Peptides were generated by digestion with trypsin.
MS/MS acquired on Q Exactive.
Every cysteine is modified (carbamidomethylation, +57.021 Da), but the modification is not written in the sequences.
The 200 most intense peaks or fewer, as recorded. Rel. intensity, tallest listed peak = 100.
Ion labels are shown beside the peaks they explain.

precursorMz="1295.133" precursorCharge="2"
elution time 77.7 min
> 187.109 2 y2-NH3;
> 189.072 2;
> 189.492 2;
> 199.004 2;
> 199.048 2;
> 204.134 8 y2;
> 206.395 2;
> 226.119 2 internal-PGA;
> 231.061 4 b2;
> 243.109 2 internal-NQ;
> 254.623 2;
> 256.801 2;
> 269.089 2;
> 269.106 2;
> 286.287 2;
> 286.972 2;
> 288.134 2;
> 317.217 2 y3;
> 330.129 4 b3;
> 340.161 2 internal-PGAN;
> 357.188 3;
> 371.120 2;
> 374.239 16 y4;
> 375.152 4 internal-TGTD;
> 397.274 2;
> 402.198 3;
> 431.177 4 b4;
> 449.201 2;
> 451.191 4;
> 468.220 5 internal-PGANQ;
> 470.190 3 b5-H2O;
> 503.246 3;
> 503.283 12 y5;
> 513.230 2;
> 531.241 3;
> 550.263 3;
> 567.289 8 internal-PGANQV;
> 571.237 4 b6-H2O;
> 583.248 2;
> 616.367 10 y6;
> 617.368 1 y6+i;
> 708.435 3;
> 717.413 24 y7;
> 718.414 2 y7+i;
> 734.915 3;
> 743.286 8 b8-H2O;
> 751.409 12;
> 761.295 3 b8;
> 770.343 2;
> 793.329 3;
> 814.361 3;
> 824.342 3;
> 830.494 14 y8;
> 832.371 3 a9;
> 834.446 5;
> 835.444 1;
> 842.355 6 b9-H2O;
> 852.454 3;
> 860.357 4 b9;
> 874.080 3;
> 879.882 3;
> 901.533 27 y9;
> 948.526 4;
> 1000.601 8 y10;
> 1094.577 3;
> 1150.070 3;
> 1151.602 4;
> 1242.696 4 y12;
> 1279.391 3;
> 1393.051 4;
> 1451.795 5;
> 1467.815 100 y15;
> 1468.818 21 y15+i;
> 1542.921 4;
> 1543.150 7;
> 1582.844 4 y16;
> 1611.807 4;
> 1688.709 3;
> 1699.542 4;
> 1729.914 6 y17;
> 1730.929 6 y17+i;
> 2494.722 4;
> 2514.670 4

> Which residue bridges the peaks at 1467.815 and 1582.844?
gap=115.029; residue=aspartate (D); residue mass=115.027

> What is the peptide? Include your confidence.
DDVTGTDGVFDPGANQVALTIEGIGK [99%]

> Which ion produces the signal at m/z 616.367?
The signal at m/z 616.367 is annotated y6: the last 6 residues (IEGIGK), charge 1+.